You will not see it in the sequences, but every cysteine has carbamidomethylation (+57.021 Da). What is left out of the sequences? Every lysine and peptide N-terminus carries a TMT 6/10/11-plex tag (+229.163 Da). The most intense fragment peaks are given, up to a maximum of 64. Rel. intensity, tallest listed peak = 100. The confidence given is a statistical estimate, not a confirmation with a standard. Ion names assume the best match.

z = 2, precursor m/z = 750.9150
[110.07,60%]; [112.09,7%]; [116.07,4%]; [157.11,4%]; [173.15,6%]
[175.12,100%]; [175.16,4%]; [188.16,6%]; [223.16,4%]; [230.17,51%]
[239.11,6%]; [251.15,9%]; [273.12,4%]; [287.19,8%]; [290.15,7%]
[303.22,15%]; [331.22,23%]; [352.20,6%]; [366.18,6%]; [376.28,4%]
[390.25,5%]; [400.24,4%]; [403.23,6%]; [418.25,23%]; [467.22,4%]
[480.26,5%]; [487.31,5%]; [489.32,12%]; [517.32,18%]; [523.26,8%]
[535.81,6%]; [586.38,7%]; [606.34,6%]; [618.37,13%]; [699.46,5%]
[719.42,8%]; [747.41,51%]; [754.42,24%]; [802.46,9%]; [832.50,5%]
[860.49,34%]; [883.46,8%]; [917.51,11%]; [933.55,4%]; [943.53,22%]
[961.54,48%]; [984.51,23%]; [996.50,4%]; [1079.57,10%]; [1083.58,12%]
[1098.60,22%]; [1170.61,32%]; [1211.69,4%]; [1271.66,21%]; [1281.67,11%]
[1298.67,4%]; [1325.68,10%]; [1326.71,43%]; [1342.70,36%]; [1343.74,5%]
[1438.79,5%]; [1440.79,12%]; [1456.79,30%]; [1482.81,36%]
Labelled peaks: 175.12 -> y1, 290.15 -> y2, 403.23 -> y3, 754.42 -> y6, 883.46 -> y7, 984.51 -> y8, 1083.58 -> y9, 1170.61 -> y10, 331.22 -> b1, 418.25 -> b2, 517.32 -> b3, 618.37 -> b4, 747.41 -> b5, 860.49 -> b6, 961.54 -> b7, 1098.60 -> b8, 1211.69 -> b9, 606.34 -> b9++, 1326.71 -> b10, 157.11 -> y1-H2O, 273.12 -> y2-NH3, 523.26 -> y4-NH3, 400.24 -> b2-H2O, 943.53 -> b7-H2O, 303.22 -> a1, 390.25 -> a2, 489.32 -> a3, 719.42 -> a5, 832.50 -> a6, 933.55 -> a7, 223.16 -> int. HL-CO, 239.11 -> int. TH, 251.15 -> int. HL, 352.20 -> int. LTH, 366.18 -> int. HLD, 467.22 -> int. THLD, 110.07 -> imm(H), 112.09 -> imm(R-NH3), 230.17 -> tag ion
Ranked matches:
- TSVTELTHLDR (prob. 99%)
Chemical formula: C61[13C]4H110N17[15N]O22
Intensity explained: 74%
Cleavages seen: 10 of 10
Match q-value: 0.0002
Precursor neutral mass: 1499.815 Da

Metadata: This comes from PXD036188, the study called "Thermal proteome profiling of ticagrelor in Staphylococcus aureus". Derived from Staphylococcus aureus. Sample details: tmt mix: ticagrelor doses and temperatures (2D thermal proteome profiling). The enzyme used for digestion was trypsin. Mass spectrometer: Q Exactive.